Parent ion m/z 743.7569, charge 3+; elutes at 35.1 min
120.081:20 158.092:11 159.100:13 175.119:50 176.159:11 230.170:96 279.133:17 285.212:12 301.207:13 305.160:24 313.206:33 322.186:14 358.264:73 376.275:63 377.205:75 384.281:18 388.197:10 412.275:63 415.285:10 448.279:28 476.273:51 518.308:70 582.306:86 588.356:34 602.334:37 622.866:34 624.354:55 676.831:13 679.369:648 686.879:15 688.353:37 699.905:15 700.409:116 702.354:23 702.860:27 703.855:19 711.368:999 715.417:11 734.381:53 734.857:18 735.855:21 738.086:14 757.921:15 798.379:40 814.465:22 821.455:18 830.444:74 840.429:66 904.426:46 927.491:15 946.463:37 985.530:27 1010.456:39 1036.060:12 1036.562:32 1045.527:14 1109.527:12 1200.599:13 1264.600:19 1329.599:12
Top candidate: (tmt)-ASVDLN(deam)GK(tmt)PWNPDK(tmt) (likely, 75%)
Measured neutral mass: 2228.249 Da
Matched peaks: 700.41 is y8^2+, 230.17 is intact tag, 830.44 is b6, 358.26 is y1-H2O, 376.28 is y1, 602.33 is b4, 588.36 is y3, 622.87 is b8^2+, 985.53 is y6, 814.47 is y10^2+, 821.46 is b11^2+, 927.49 is b13^2+, 757.92 is y9^2+, 301.21 is b1, 715.42 is b5

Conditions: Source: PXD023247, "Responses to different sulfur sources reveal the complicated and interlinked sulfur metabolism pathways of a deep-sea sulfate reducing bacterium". Source species: Oceanidesulfovibrio marinus. The sample was digested using trypsin. Instrument: Q Exactive Plus, HCD.